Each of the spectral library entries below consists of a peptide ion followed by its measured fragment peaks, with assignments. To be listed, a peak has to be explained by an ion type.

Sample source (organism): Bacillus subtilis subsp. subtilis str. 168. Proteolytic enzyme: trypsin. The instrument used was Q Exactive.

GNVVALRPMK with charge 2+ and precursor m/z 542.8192
129.103 | 2379 = y(1)-H2O
147.113 | 1866 = y(1)
155.046 | 1294 = b(2)-NH3
172.072 | 10000 = b(2)
243.146 | 1297 = a(3)
271.141 | 4464 = b(3)
375.204 | 1227 = y(3)
644.397 | 716 = y(5)
715.431 | 6894 = y(6)
814.498 | 6079 = y(7)
Match probability: 0.99